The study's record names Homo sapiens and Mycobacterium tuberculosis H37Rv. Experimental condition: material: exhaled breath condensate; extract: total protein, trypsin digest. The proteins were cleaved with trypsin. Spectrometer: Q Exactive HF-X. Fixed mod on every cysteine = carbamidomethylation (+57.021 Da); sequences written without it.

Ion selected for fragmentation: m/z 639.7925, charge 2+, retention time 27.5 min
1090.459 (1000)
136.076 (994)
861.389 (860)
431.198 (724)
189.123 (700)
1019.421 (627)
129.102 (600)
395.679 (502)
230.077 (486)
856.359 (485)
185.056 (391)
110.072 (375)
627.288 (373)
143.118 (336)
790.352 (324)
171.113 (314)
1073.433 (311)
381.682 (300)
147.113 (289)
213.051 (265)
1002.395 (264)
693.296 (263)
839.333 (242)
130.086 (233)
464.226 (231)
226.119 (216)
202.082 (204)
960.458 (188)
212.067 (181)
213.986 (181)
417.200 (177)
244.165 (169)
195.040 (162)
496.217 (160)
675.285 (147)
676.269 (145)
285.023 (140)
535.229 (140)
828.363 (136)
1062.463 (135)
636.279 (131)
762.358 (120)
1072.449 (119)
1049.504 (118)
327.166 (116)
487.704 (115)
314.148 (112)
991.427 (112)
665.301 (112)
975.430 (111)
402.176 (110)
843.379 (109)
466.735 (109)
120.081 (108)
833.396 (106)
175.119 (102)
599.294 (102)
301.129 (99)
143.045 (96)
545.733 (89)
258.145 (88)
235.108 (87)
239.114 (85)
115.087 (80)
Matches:
* DNPQTHYYAVA, probability 99%
Modified residues: none | Formula: C57H79N15O19 | Theoretical neutral mass: 1277.5677 Da | Mass error: +2.2 ppm | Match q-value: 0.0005 | Termini: one end was not made by the enzyme | Stretches of unproven order: D1-N2, P3-H6, V10-A11
Interpreted peaks: immonium H (110.072); immonium Y (136.076); y2-H2O (171.113); y2 (189.123); a2 (202.082); b2-H2O (212.067); b2-NH3 (213.051); int PQ (226.119); b2 (230.077); int YA (235.108); int TH (239.114); int HY (301.129); int PQT (327.166); int THY (402.176); int PQTH (464.226); int HYYA (535.229); b9++ (545.733); int PQTHY (627.288); a6 (665.301); b6-H2O (675.285); b6-NH3 (676.269); b6 (693.296); int PQTHYY (790.352); a7 (828.363); b7-NH3 (839.333); b7 (856.359); a8 (991.427); b8-NH3 (1002.395); b8 (1019.421); y9 (1049.504); a9 (1062.463); b9-H2O (1072.449); b9-NH3 (1073.433); b9 (1090.459)